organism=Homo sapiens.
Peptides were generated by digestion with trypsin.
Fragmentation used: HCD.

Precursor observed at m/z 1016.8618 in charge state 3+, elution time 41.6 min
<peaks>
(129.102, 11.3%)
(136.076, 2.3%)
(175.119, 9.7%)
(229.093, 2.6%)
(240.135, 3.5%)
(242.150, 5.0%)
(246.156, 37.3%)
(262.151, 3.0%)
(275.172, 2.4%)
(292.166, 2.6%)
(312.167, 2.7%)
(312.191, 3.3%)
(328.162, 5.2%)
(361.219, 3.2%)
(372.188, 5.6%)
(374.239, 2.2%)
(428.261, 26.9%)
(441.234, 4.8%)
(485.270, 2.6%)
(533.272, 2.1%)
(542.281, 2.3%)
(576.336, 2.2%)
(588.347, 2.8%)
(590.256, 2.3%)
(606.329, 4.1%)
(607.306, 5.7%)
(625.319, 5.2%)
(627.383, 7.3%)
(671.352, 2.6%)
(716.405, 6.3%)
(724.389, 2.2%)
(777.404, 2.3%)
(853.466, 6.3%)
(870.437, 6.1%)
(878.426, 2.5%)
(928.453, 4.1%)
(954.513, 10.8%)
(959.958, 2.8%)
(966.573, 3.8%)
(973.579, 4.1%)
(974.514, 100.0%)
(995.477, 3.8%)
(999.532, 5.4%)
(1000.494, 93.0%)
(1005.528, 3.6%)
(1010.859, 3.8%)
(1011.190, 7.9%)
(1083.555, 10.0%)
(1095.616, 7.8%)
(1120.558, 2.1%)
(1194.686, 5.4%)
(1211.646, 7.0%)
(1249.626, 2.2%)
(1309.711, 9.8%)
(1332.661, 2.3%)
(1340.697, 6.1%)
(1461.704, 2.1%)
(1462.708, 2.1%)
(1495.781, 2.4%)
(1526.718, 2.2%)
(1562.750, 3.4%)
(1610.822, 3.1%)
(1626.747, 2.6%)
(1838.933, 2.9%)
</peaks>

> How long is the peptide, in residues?
Number of residues: 28.

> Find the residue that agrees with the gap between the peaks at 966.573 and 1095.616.
The gap comes to 129.043. The residue that fits is glutamate (E), residue mass 129.043.

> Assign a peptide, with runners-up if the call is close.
{"AGLLAGDRLVEVN(deam)GENVEKETHQQVVSR": "secure"}

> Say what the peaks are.
175.119 is y1 | 262.151 is y2 | 361.219 is y3 | 588.347 is y5 | 716.405 is y6 | 853.466 is y7 | 954.513 is y8 | 1083.555 is y9 | 542.281 is y9++ | 1211.646 is y10 | 606.329 is y10++ | 1340.697 is y11 | 777.404 is y13++ | 870.437 is y15++ | 242.150 is b3 | 966.573 is b10 | 1095.616 is b11 | 1194.686 is b12 | 1309.711 is b13 | 1495.781 is b15 | 533.272 is y9-H2O++ | 974.514 is b19-H2O++ | 1010.859 is prec-H2O+++ | 1011.190 is prec-NH3+++